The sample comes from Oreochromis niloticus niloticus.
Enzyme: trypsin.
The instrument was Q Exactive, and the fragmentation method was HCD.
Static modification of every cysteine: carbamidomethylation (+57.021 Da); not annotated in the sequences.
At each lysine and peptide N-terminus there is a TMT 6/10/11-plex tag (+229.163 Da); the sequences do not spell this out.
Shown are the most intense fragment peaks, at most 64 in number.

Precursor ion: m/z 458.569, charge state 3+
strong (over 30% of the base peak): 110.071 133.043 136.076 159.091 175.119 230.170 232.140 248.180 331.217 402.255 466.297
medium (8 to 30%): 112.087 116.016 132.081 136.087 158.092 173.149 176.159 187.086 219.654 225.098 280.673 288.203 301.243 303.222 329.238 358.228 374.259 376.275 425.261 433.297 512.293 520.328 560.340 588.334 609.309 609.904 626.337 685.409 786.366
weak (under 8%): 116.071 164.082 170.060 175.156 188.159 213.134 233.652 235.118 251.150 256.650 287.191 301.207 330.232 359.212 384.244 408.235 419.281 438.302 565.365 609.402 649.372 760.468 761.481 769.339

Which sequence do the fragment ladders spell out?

With m/z 458.569 and charge 3+, the precursor has a neutral mass of 1372.685 Da.

The y ladder begins at 19.018 (water plus a proton) and is read from the C-terminus:
y1 175.119: +156.101 = R
y2 288.203: +113.084 = L/I
y3 425.261: +137.058 = H
y4 512.293: +87.032 = S
y5 626.337: +114.044 = N
y6 786.366: +160.029 = C(+57.02)
MH+ exceeds the last y ion by 587.33, corresponding to residues left unassigned

The b ions, taken from the N-terminus, build up from a proton (1.007):
b1 331.217: +330.210 = T with the terminal +229.16
b2 402.255: +71.038 = A
b3 588.334: +186.079 = W

Peptide: TAWCNSHLR | calculated mass: 1372.687 Da. The masses do not tell L from I, so that choice is not read from the ladders.

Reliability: confident, 99%
Annotation:
* 110.071 = imm(H)
* 112.087 = imm(R-17)
* 133.043 = imm(C(cam))
* 158.092 = y1-17
* 159.091 = imm(W)
* 175.119 = y1
* 213.134 = y3^2
* 225.098 = int. SH
* 230.170 = intact tag
* 251.150 = int. HL
* 256.650 = y4^2
* 288.203 = y2
* 303.222 = a1
* 331.217 = b1
* 374.259 = a2
* 384.244 = b2-18
* 402.255 = b2
* 408.235 = y3-17
* 425.261 = y3
* 512.293 = y4
* 560.340 = a3
* 588.334 = b3
* 609.309 = y5-17
* 626.337 = y5
* 769.339 = y6-17
* 786.366 = y6